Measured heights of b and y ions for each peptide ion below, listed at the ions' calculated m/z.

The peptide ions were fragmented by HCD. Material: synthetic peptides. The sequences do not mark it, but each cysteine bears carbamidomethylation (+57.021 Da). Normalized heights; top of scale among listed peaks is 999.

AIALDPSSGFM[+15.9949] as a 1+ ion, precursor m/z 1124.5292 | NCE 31
166.05 190 y1
185.13 130 b2
256.17 200 b3
313.12 160 y2
369.25 30 b4
370.14 80 y3
457.18 190 y4
484.28 90 b5
544.21 50 y5
641.26 999 y6
668.36 20 b7
755.39 30 b8
756.29 110 y7
812.41 40 b9
940.41 20 y9
959.48 30 b10

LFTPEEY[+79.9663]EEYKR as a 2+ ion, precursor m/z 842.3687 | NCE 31
175.12 100 y1
261.16 260 b2
303.21 30 y2
362.21 70 b3
466.28 50 y3
548.72 30 y7++
595.32 10 y4
613.24 30 y8++
661.77 999 y9++
712.29 290 y10++
724.36 30 y5
967.39 90 y6
1096.43 140 y7
1225.48 60 y8
1322.53 390 y9
1423.58 60 y10

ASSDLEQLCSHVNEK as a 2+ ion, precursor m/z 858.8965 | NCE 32
147.11 140 y1
159.08 280 b2
276.16 200 y2
361.14 609 b4
390.20 629 y3
474.22 310 b5
489.27 380 y4
603.26 180 b6
622.29 190 y10++
626.33 250 y5
678.83 240 y11++
713.36 480 y6
779.86 170 y13++
873.39 849 y7
986.47 999 y8
1091.47 120 b10
1114.53 769 y9
1243.57 549 y10
1356.66 160 y11
1570.68 120 b14

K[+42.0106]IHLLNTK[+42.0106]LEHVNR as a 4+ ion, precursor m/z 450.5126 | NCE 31
175.12 120 y1
211.13 30 b3++
263.15 200 y4++
267.67 20 b4++
284.20 110 b2
289.16 220 y2
327.67 40 y5++
346.86 40 y8+++
381.24 40 b6++
384.21 150 y6++
388.23 340 y3
421.26 999 b3
431.76 30 b7++
469.26 360 y7++
505.95 100 y12+++
519.79 260 y8++
525.29 470 y4
534.34 549 b4
576.81 230 y9++
633.35 80 y10++
647.42 140 b5
654.33 430 y5
761.47 70 b6
767.42 470 y6
862.51 70 b7
937.52 120 y7

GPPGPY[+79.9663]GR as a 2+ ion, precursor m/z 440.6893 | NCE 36
155.08 320 b2
175.12 120 y1
363.65 130 y6++
412.18 20 y7++
572.22 120 y4
629.24 260 y5
726.30 999 y6

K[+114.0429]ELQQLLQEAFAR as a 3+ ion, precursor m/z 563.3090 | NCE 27
175.12 40 y1
246.16 50 y2
307.17 70 b4++
361.19 50 y6++
371.20 200 b5++
372.19 40 b2
393.22 120 y3
417.73 60 y7++
427.74 220 b6++
464.26 280 y4
484.28 70 b7++
485.27 60 b3
538.30 10 y9++
548.31 30 b8++
593.30 490 y5
612.83 40 b9++
613.33 170 b4
721.36 999 y6
741.39 509 b5
834.45 430 y7
854.47 470 b6
947.53 60 y8
967.56 130 b7
1095.62 10 b8

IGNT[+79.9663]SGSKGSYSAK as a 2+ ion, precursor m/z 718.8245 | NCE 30
147.11 370 y1
171.11 130 b2
218.15 310 y2
285.16 240 b3
305.18 380 y3
466.17 170 b4
468.25 150 y4
486.24 160 y10++
555.28 70 y5
610.25 40 b12++
612.30 509 y6
633.77 260 y12++
645.77 30 b13++
662.28 999 y13++
740.39 190 y7
825.35 110 b8
827.43 210 y8
884.45 629 y9
971.48 869 y10
1132.47 60 b11
1152.49 30 y11
1219.50 70 b12
1290.54 100 b13